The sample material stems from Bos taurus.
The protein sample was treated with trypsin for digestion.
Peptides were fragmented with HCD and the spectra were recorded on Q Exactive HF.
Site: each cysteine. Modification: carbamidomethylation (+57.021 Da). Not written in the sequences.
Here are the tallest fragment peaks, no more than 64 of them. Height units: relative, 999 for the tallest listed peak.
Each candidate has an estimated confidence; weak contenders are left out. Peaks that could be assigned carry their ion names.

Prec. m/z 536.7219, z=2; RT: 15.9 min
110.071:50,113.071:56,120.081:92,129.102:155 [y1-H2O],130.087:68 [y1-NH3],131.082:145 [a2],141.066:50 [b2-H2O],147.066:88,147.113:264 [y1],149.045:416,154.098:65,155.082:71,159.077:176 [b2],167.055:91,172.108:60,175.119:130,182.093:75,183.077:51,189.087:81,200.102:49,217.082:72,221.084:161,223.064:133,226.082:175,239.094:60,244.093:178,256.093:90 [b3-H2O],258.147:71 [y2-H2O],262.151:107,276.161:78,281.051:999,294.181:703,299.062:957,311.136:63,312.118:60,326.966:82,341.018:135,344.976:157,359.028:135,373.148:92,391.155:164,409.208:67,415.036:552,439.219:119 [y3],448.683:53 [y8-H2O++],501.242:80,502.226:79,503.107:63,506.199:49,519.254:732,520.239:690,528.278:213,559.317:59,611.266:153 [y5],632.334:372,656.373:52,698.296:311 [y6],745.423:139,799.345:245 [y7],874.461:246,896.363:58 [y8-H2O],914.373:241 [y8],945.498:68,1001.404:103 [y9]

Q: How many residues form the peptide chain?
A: The peptide is 10 residues long.

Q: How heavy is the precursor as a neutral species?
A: Result 1071.429 Da; calc: (m/z − 1.00728) × 2.

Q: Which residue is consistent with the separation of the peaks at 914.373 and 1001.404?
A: Measured gap 87.031 versus residue mass 87.032: a match to serine (S).

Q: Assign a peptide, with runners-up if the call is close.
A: ASDTSGDYEK - confident

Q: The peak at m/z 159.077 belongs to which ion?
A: The ion b2 accounts for m/z 159.077: the first 2 residues (AS), charge 1+.

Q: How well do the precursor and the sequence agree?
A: The calculated m/z is 536.7251, so the error is -6.0 ppm.

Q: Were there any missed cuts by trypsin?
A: It has none.

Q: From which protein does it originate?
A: Annexin A1 (ANXA1, P46193), residues 169 to 178; the same sequence is also encoded elsewhere (other genes: 1).